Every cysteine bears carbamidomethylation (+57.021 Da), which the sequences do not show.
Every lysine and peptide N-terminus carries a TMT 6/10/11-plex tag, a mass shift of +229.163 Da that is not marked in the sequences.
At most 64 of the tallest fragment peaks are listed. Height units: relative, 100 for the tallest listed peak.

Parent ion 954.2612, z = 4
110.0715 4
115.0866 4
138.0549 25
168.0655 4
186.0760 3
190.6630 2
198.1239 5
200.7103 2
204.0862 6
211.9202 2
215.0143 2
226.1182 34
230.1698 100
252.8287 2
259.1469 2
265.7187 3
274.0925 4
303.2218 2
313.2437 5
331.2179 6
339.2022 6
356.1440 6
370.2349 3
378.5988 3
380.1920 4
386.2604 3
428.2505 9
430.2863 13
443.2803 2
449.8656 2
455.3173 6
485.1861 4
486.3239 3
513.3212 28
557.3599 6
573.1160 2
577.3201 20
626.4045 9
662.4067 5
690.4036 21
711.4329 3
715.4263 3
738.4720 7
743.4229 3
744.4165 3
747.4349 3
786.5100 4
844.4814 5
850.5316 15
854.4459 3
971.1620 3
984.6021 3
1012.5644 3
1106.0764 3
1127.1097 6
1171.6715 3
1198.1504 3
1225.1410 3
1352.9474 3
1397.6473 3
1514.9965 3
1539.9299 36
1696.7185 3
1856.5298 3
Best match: TVM(ox)IPGPQLKPEEEYEEAQGEAQKPQLA
Conf.: highly likely
PTMs: oxidation on M3
Chemical formula: C160[13C]12H276N37[15N]3O54S
Theoretical neutral mass: 3813.0115 Da
Error: +1.1 ppm
Intensity explained: 61%
Cleavages seen: 9 of 27
Protein match: Large ribosomal subunit protein mL45 (MRPL45, Q9BRJ2)
Protein positions: 279-306
Measured neutral mass: 3813.016 Da
Order not fixed by the main ion series: P5-G6, P7-K10, P11-E14, Y15-E21, A22-K24, P25-A28
Peak identities: y4 (428.25) | y7 (984.60) | b1 (331.22) | b2 (430.29) | b3 (577.32) | b4 (690.40) | b6 (844.48) | b10 (1539.93) | b14^2+ (1012.56) | b3-CH4SO (513.32) | b4-CH4SO (626.40) | a1 (303.22) | a4 (662.41) | int PQL (339.20) | int PEE (356.14) | int PGPQ (380.19) | int PEEE (485.19) | int AQK (557.36) | int QKPQ (711.43) | int PGPQLK (850.53) | tag ion (230.17)

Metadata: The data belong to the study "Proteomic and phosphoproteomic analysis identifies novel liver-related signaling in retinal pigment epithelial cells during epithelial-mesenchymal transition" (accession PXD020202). Source organism: Homo sapiens. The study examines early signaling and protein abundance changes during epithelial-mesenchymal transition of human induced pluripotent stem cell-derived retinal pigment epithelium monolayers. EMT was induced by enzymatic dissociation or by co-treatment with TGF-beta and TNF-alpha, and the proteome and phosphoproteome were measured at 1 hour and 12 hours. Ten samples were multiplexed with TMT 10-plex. Experimental condition: strain: hiPSC-derived retinal pigment epithelium (from IMR-90 fibroblast iPSCs); material: cells. Digestion enzyme: trypsin. The spectra were recorded on Q Exactive. Fragment peaks have been charge-reduced to 1+ wherever their charge could be determined.